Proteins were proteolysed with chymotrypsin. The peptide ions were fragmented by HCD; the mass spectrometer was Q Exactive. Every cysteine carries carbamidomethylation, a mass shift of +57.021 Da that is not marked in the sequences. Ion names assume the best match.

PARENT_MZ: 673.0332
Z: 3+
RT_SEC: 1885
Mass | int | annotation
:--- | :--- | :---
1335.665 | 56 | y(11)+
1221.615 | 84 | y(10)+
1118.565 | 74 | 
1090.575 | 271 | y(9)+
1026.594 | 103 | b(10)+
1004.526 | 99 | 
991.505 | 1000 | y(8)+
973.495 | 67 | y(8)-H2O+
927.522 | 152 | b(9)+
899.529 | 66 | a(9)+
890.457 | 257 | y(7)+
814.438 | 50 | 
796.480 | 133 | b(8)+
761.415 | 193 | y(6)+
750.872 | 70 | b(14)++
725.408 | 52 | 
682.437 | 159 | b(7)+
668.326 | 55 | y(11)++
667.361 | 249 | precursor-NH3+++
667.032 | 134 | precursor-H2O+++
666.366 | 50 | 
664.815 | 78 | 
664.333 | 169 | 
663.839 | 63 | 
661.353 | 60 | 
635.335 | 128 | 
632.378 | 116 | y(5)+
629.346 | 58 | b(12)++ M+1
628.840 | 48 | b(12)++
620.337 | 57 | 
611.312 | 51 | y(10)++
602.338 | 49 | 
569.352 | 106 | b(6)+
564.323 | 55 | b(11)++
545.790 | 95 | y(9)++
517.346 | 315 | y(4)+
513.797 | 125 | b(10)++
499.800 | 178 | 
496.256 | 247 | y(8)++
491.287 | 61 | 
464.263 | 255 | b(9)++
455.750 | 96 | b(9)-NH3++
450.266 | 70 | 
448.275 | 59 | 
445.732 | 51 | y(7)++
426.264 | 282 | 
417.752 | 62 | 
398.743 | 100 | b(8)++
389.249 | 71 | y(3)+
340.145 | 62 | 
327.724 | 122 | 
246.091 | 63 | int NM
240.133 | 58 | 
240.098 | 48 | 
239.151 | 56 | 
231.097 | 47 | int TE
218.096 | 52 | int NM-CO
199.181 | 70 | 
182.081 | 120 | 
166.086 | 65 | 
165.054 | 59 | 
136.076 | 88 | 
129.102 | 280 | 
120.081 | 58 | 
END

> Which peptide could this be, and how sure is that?
- GRKGVAINMVTEEDKRTL (confidence 0.99)

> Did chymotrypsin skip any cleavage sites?
No missed cleavages.